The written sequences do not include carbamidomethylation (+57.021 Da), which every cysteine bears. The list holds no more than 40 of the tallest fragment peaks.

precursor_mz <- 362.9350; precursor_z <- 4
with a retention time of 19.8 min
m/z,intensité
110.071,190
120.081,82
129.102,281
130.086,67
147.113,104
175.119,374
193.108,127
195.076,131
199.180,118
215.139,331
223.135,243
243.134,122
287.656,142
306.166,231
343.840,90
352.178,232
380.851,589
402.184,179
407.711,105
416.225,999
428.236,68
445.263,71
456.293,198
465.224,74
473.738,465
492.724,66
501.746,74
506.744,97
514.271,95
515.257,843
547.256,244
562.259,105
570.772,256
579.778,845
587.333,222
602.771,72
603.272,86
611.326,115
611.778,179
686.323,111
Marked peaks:
y6^2+ 416.225
y9-CH4SO^2+ 579.778
y8-CH4SO^2+ 515.257
y7^2+ 473.738
y1 175.119
y8^2+ 547.256
y3^2+ 223.135
y5^2+ 352.178
y9^2+ 611.778
y4^2+ 287.656
a2 199.180
y5-NH3 686.323
y6-NH3^2+ 407.711
y9-H2O^2+ M+1 603.272
y7-NH3^2+ 465.224
y9-H2O^2+ 602.771
y3 445.263
y3-NH3 428.236
Sequence: ILEM(+15.99)DKEENRR
Estimated confidence: very strong, 99%
Modifications: oxidation on M4 | Formula: C58H101N19O22S | Theoretical neutral mass: 1447.7089 Da | Backbone bonds with an ion: 8 of 10 | Protein: RNA demethylase ALKBH5 (ALKBH5, Q6P6C2) | Protein's organism: Homo sapiens

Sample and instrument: Organism: Homo sapiens. Conditions of this sample: clinical group: histologically normal; time: adult; material: CD8+ T cells; extract: SDS-PAGE gel protein fractionation; method: gel fractionation, LTQ Orbitrap Elite; fraction: 15. Protein cleavage by trypsin. MS/MS fragmentation: HCD.